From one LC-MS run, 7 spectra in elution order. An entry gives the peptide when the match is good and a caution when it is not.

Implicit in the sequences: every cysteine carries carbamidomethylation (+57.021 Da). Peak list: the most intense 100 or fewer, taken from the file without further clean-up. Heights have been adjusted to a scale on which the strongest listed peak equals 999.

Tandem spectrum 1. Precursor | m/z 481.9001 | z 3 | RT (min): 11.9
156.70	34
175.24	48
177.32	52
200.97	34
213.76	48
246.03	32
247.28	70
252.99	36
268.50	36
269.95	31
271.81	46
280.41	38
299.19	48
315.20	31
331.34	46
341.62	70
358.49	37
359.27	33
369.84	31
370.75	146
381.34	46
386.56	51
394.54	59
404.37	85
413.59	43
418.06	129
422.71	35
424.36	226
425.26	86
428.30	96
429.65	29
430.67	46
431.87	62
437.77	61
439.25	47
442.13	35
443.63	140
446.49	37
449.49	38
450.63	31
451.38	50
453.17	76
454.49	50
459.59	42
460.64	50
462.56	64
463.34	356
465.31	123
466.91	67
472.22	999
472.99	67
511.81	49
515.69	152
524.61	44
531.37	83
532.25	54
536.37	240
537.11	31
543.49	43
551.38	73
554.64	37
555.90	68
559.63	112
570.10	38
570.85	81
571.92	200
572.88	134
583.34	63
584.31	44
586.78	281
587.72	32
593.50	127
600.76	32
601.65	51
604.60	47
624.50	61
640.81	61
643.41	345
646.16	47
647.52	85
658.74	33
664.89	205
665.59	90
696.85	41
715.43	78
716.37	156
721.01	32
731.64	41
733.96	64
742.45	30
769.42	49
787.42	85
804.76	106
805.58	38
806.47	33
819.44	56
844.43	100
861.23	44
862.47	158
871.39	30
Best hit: none found

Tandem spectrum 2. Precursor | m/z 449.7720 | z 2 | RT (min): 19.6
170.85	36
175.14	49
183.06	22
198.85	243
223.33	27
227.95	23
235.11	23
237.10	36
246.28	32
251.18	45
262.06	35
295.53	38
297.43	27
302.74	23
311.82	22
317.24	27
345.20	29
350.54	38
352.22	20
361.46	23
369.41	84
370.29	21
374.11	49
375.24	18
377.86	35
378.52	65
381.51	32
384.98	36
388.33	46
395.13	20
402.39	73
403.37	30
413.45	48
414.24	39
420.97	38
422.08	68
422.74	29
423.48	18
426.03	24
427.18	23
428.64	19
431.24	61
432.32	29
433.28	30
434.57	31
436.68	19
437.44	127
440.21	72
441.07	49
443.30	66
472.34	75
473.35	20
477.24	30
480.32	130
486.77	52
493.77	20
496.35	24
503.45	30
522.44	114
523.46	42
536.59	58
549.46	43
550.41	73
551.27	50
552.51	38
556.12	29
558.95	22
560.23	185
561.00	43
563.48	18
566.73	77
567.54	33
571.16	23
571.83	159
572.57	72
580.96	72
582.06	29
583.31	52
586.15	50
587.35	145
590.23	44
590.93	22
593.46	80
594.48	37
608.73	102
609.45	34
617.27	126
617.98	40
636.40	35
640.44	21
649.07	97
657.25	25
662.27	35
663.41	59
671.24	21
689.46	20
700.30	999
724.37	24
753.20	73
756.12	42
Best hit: not identified

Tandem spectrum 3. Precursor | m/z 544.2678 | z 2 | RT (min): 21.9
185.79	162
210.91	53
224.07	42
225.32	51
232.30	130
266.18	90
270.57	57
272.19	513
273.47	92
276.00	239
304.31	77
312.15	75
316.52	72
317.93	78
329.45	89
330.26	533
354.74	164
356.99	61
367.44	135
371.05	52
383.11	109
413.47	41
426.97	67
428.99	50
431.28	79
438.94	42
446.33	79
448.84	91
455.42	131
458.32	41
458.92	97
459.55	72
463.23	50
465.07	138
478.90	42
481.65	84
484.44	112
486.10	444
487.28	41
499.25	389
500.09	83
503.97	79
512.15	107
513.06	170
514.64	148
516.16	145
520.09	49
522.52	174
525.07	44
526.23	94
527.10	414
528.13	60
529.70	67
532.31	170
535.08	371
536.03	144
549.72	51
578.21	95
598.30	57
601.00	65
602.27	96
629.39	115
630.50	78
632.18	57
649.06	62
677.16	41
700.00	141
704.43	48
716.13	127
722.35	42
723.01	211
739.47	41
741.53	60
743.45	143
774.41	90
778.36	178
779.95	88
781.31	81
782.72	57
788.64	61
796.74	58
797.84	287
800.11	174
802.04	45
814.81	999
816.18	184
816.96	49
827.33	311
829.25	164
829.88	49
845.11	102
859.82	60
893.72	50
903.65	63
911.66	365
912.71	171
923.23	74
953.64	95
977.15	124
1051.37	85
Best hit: unknown

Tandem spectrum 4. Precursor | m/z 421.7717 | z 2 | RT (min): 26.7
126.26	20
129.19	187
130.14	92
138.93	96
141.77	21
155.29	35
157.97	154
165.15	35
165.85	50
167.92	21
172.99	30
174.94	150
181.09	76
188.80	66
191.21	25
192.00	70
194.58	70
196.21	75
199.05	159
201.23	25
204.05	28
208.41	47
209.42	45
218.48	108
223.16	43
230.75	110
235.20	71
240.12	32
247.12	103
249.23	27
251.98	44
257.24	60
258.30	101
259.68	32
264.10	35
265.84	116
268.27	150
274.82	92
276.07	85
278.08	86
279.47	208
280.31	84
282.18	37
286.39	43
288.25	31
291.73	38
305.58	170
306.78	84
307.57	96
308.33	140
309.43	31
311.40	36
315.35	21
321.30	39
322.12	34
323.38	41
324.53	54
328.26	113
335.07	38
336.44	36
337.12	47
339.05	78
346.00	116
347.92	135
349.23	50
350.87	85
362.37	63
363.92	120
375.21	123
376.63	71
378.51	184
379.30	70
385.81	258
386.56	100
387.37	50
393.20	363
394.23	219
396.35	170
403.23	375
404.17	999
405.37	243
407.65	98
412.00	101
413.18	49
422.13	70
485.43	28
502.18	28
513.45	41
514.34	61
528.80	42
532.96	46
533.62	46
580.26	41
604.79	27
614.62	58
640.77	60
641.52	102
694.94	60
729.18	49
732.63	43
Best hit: no confident match

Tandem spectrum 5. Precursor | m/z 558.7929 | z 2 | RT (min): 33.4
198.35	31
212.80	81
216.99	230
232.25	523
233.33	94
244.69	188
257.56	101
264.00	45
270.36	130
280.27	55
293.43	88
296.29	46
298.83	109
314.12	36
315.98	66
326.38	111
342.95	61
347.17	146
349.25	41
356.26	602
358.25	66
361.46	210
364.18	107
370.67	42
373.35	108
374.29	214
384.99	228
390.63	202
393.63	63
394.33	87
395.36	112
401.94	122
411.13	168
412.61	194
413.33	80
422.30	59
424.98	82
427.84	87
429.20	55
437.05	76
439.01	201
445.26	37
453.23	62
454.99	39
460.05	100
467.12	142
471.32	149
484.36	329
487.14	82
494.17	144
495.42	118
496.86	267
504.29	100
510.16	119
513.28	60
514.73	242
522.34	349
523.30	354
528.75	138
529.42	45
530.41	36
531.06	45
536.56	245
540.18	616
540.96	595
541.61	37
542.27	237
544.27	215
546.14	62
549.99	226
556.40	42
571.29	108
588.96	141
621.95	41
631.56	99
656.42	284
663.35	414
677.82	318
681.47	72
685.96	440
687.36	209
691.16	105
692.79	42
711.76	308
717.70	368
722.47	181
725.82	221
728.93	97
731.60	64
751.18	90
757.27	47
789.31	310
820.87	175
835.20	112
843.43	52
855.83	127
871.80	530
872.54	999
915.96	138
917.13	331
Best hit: none found

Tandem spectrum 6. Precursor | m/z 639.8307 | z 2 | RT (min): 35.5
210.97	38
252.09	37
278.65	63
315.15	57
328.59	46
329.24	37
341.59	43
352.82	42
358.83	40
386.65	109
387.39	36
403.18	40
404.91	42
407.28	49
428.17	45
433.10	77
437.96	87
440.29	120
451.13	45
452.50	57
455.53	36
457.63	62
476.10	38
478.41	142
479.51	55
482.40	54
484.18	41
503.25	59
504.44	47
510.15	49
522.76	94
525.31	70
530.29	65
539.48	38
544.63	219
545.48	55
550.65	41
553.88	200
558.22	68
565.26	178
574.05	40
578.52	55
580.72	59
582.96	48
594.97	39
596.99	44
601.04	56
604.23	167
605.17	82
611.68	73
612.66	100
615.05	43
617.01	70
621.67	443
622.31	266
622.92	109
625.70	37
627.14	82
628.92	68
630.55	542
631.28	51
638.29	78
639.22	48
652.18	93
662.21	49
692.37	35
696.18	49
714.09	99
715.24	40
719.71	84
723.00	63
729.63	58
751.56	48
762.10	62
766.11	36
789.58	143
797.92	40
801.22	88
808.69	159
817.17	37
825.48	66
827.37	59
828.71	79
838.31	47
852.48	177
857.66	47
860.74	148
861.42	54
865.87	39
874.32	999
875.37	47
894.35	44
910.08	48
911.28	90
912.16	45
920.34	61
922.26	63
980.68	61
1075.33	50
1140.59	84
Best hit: no reliable match

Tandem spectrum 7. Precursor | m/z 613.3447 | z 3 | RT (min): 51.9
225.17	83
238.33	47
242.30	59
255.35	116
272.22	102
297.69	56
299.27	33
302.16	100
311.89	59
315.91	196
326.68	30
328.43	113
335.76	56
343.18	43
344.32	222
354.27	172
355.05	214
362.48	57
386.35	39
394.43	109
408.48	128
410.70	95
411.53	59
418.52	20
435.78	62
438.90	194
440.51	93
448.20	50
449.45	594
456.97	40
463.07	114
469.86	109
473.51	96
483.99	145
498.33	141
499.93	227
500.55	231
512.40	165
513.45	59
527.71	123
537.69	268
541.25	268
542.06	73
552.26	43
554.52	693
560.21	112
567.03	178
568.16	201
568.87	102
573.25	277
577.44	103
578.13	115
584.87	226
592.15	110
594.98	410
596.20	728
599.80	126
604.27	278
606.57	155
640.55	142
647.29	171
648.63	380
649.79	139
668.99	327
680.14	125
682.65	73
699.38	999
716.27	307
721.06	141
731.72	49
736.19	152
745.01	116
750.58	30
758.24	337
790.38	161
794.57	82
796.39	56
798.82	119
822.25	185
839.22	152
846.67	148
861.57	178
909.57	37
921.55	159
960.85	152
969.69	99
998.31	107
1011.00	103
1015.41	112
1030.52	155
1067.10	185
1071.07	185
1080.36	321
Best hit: unidentified

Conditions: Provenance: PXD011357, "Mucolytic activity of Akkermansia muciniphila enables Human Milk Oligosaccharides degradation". Species: Akkermansia muciniphila ATCC BAA-835. Cell pellets lysed in SDS/DTT buffer by sonication; 40 µg protein run on a Bis-Tris gel, each lane cut into 3 slices, in-gel trypsin digestion; nLC-MS/MS on LTQ-Orbitrap XL, MaxQuant label-free quantification. Recorded for this sample: strain: Muc T (ATCC BAA-835); material: cells; genotype: wild type; medium: basal medium with 0.5% purified mucin; time: 15 h. The proteins underwent trypsin digestion. Fragmentation mode: CID. Fragment m/z values are accurate only to about 0.5.